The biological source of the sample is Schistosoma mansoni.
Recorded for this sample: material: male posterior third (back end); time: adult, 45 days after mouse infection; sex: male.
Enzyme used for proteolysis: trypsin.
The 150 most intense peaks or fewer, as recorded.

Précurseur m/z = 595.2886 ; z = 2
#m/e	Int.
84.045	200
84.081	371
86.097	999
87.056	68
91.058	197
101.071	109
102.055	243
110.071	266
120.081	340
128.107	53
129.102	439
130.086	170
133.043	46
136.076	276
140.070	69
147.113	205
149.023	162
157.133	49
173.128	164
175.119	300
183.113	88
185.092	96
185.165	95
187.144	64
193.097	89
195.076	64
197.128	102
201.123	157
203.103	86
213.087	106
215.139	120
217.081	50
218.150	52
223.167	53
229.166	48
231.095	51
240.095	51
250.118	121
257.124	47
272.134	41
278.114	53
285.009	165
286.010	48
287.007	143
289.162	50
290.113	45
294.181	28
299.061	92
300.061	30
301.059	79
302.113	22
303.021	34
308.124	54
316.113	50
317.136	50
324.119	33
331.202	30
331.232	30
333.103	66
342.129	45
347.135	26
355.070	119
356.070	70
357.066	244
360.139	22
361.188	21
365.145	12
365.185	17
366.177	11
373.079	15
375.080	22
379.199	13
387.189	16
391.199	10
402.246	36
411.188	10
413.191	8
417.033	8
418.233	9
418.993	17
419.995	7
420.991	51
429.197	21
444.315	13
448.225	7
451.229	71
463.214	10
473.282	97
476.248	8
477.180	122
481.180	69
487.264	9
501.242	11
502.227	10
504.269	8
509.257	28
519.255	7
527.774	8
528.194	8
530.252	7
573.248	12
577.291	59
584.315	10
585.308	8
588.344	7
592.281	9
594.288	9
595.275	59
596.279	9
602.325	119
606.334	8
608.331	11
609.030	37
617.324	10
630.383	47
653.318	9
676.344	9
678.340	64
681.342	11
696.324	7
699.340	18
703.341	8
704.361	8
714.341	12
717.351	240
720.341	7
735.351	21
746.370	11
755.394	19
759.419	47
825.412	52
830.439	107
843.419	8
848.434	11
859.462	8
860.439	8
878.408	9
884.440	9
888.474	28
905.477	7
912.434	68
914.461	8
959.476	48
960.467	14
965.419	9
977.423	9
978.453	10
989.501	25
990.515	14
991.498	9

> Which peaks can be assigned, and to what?
ion	m/z
imm L/I	86.097
y1	175.119
a1	102.055
y6	717.351
imm E-H2O	84.045
y5	602.325
y7	830.439
b2-H2O	213.087
y4	473.282
a2	203.103
imm N	87.056
b2	231.095
internal-DEA	316.113
y2	289.162
y8	959.476
b3-H2O	342.129
y2-NH3	272.134
y3	402.246
b3	360.139
internal-IDEA	429.197
y6-H2O	699.340
y5-H2O	584.315

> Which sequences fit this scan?
ETEIDEAINR - very high